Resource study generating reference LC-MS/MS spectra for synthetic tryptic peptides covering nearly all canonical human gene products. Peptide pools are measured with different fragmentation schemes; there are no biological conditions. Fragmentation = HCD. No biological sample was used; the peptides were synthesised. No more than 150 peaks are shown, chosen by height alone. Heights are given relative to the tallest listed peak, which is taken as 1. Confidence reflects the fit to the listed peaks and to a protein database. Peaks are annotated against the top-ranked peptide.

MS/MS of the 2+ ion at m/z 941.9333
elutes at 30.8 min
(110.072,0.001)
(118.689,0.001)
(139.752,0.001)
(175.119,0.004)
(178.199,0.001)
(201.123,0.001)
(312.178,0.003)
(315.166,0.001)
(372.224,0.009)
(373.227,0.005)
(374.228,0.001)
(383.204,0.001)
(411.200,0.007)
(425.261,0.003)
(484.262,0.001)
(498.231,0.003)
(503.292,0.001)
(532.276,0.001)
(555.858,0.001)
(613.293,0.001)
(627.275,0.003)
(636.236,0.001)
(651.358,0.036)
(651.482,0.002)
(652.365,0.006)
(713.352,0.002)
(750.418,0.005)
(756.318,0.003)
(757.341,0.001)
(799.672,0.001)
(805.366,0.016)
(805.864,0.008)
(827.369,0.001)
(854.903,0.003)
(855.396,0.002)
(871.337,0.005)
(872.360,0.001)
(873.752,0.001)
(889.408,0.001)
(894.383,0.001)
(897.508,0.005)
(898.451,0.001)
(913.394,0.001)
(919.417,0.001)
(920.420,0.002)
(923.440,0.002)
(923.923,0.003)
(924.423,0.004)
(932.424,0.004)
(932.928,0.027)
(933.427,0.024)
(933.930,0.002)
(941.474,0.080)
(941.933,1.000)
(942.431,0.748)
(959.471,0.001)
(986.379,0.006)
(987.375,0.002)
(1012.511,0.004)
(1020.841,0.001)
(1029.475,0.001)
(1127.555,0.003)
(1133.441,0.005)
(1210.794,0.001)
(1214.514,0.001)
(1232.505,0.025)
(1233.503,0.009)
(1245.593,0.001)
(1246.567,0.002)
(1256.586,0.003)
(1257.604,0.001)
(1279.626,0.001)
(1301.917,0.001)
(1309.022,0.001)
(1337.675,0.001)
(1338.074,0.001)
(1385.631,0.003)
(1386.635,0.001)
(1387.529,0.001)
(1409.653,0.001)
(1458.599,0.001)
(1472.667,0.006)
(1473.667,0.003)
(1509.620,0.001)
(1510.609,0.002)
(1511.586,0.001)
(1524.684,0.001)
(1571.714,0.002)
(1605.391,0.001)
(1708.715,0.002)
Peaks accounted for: 941.933 [precursor²⁺] | 942.431 [precursor²⁺ isotope] | 651.358 [y5] | 932.928 [precursor-H2O²⁺] | 1232.505 [b11] | 933.427 [precursor-H2O²⁺ isotope] | 805.366 [y13²⁺] | 1233.503 [b11 isotope] | 805.864 [y13²⁺ isotope] | 411.200 [b4] | 1472.667 [y12] | 986.379 [b9] | 652.365 [y5 isotope] | 897.508 [y7] | 1133.441 [b10] | 871.337 [b8] | 750.418 [y6] | 1012.511 [y8] | 175.119 [y1] | 498.231 [b5] | 627.275 [b6] | 425.261 [y3] | 756.318 [b7] | 1256.586 [y10] | 854.903 [y14²⁺] | 1127.555 [y9] | 312.178 [y2] | 1385.631 [y11] | 1473.667 [y12 isotope] | 933.930 [precursor-H2O²⁺ 2nd isotope] | 987.375 [b9 isotope] | 1386.635 [y11 isotope] | 1458.599 [b13] | 383.204 [a4] | 889.408 [y15-H2O²⁺] | 1214.514 [b11-H2O] | 110.072 [H immonium]
ID: SSVHSEEDDFVPELHR
Confidence in the match: 99%
Other contenders: -
Modified residues: none; Chemical formula: C80H119N23O30; Explained intensity: 92%; Cleavages seen: 13 of 15; Precursor neutral mass: 1881.852 Da; Order taken from the database: P12-E13